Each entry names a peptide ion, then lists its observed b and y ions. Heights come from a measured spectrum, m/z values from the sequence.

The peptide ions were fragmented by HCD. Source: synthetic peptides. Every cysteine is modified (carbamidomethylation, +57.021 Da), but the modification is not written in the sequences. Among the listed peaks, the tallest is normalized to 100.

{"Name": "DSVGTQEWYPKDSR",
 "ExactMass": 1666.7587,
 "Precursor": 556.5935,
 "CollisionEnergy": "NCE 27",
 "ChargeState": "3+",
 "mass": [175.119,203.066,262.151,301.666,302.135,359.156,377.178,383.198,476.238,505.273,540.759,602.326,604.788,655.312,683.823,733.357,747.331,765.389,776.873,951.468,1080.511],
 "RelativeIntensity": [3,16,24,4,3,3,2,3,4,1,5,21,10,16,100,20,2,11,1,9,4],
 "assignment": ["y1","b2","y2","y5++","b3","b4","y3","y6++","y7++","y4","y8++","y5","y9++","y10++","y11++","y12++","b13++","y6","y13++","y7","y8"]}

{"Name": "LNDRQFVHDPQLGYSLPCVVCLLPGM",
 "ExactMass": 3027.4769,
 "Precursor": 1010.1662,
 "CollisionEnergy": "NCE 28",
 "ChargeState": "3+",
 "mass": [207.080,304.133,417.217,675.831,732.373,760.884,774.389,842.416,873.458,885.932,942.474,1071.015,1120.549,1125.544,1170.084,1250.099,1306.641,1363.183,1883.940],
 "RelativeIntensity": [3,100,8,3,6,4,3,11,9,8,21,13,17,21,13,14,17,19,3],
 "assignment": ["y2","y3","y4","b11++","b12++","b13++","b6","b14++","b7","b15++","b16++","b18++","b19++","b9","b20++","b21++","b22++","b23++","b16"]}

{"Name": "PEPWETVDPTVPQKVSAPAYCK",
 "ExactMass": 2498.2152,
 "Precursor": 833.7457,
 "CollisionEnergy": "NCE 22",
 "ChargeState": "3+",
 "mass": [227.103,624.824,674.358,773.408,796.366,830.922,930.980,931.470,954.420,995.501,1088.541,1137.067,1248.641,1251.589],
 "RelativeIntensity": [53,47,9,62,16,21,39,27,24,19,11,100,12,12],
 "assignment": ["b2","y11++","y12++","y14++","y7","y15++","y17++","b17++","b8","y18++","y19++","y20++","y11","b11"]}

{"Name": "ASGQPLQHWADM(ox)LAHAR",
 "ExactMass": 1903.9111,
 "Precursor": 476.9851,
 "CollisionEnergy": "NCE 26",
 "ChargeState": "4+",
 "mass": [159.076,175.119,192.111,227.630,246.156,284.172,344.156,357.689,383.215,415.203,450.721,451.216,454.252,488.910,521.261,543.761,567.336,577.607,582.955,611.965,612.291,676.320,714.372,732.862,781.388,829.398,830.388,900.436,1086.515,1223.574],
 "RelativeIntensity": [18,2,3,2,2,1,5,4,11,2,3,1,12,2,100,6,6,4,6,7,19,6,3,6,73,2,1,3,2,1],
 "assignment": ["b2","y1","y3++","y4++","y2","y5++","b4","y6++","y3","y7++","y8++","y11+++","y4","y12+++","y13+++","y9++","y5","b16+++","y15+++","y16+++","y10++","y11++","y6","y12++","y13++","y7","b15++","y8","y9","y10"]}

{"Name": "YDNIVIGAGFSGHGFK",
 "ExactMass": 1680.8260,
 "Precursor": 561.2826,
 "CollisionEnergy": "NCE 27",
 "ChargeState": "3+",
 "mass": [147.113,279.098,316.661,393.140,418.706,454.225,482.735,488.262,506.225,539.277,545.283,588.812,605.293,632.315,645.354,702.375,759.889,779.383,836.405,846.436,907.442,964.464,1077.548,1176.616],
 "RelativeIntensity": [16,44,11,45,18,14,65,14,21,69,15,86,18,30,9,28,31,21,49,15,20,100,28,11],
 "assignment": ["y1","b2","y6++","b3","y8++","y9++","y10++","y4","b4","y11++","y5","y12++","b5","y6","y13++","y14++","y15++","y7","y8","b8","y9","y10","y11","y12"]}

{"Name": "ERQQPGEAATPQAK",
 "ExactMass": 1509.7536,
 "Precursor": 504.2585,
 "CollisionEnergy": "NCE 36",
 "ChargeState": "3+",
 "mass": [147.113,218.150,222.134,271.638,272.658,286.151,320.164,346.208,348.675,414.210,443.261,448.715,485.254,542.268,544.309,583.283,615.346,686.383,696.342,815.426,825.385,872.447,896.422,967.459,969.500],
 "RelativeIntensity": [7,15,2,5,2,8,4,6,6,12,100,5,1,78,26,1,22,26,23,10,23,9,7,2,2],
 "assignment": ["y1","y2","y4++","b4++","y5++","b2","b5++","y3","b6++","b3","y4","b8++","y10++","b4","y5","b11++","y6","y7","b6","y8","b7","y9","b8","b9","y10"]}

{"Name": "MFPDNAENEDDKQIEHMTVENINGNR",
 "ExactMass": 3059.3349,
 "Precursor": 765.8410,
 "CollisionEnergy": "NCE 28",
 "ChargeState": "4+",
 "mass": [175.119,279.116,346.183,460.226,573.310,633.311,642.809,687.353,707.331,816.396,819.375,827.902,857.389,891.949,895.732,915.464,928.083,949.463,977.105,1006.976,1016.512,1128.519,1147.552,1193.040,1284.611,1285.580],
 "RelativeIntensity": [3,23,6,13,4,2,4,8,2,12,7,1,13,4,6,7,100,4,6,3,13,3,4,4,2,2],
 "assignment": ["y1","b2","y3","y4","y5","y16+++","y11++","y6","y12++","y7","y21+++","y14++","y22+++","y15++","y23+++","y8","y24+++","y16++","y25+++","y17++","y9","y19++","y10","y20++","y11","y22++"]}

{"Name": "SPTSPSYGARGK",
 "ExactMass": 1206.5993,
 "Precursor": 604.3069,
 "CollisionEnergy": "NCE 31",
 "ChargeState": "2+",
 "mass": [147.113,185.092,204.134,286.140,360.235,373.172,418.225,461.741,488.294,512.265,557.257,560.791,651.357,738.389,835.442,922.474,1023.522],
 "RelativeIntensity": [2,20,2,9,2,16,26,15,8,12,2,28,6,10,100,36,28],
 "assignment": ["y1","b2","y2","b3","y3","b4","y8++","y9++","y5","y10++","b6","y11++","y6","y7","y8","y9","y10"]}

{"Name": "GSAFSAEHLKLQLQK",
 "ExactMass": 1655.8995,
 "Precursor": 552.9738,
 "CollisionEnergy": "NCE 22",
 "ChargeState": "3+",
 "mass": [145.061,216.098,363.166,568.843,604.362,647.878,721.412,756.930],
 "RelativeIntensity": [10,3,2,3,21,97,100,69],
 "assignment": ["b2","b3","b4","y9++","y10++","y11++","y12++","y13++"]}

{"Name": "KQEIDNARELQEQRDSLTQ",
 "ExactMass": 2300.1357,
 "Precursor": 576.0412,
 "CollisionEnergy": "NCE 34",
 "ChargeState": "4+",
 "mass": [147.076,248.124,257.161,360.188,386.203,599.315,614.314,618.642,647.652,685.347,719.029,719.368,727.865,728.357,799.394,927.459],
 "RelativeIntensity": [100,15,4,2,3,3,11,9,18,14,8,15,3,6,7,4],
 "assignment": ["y1","y2","b2","y6++","b3","b10++","b5","b15+++","b16+++","b17+++","b18+++","y6","b12++","b6","b7","b15++"]}